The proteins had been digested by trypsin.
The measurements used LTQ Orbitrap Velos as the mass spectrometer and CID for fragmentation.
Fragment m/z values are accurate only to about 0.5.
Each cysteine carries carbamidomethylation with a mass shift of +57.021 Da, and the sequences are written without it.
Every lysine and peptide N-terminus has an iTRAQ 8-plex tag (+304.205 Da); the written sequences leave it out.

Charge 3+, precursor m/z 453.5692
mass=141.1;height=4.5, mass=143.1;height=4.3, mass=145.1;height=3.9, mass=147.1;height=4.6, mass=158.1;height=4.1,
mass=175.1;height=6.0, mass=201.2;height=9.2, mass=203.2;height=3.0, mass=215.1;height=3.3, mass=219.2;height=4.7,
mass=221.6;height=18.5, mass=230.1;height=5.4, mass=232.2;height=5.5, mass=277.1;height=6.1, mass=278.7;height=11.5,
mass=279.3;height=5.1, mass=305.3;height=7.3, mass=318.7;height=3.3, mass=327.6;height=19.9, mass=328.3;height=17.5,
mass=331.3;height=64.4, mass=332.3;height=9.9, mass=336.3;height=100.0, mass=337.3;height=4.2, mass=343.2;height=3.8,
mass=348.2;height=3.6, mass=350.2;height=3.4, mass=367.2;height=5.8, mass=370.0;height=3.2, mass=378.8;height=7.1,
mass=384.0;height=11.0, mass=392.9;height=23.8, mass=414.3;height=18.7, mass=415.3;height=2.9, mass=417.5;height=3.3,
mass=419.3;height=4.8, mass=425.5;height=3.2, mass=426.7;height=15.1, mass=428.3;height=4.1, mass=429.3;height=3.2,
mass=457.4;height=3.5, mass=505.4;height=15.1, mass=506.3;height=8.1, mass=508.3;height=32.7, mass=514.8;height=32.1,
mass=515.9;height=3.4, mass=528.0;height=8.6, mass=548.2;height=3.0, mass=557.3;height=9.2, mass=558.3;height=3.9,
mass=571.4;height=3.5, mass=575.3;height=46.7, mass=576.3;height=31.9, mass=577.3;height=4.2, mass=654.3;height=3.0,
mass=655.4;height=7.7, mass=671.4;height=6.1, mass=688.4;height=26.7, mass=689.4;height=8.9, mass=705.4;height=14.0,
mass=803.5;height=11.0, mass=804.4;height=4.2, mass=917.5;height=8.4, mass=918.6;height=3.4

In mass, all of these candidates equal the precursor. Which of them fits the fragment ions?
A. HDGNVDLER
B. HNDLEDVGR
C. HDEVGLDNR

B

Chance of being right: 99%
Annotation: [(336.3, "b3 2+"), (331.3, "y3"), (575.3, "y5"), (514.8, "b6 2+"), (688.4, "y6"), (392.9, "b4 2+"), (414.3, "a1"), (221.6, "b1 2+"), (278.7, "b2 2+"), (384.0, "b4-H2O 2+"), (803.5, "y7"), (557.3, "y5-H2O"), (689.4, "y6 iso1"), (917.5, "y8"), (671.4, "b3"), (175.1, "y1"), (232.2, "y2"), (804.4, "y7 iso1"), (158.1, "y1-NH3"), (428.3, "y4-H2O"), (457.4, "b5 2+"), (918.6, "y8 iso1"), (654.3, "b3-NH3")]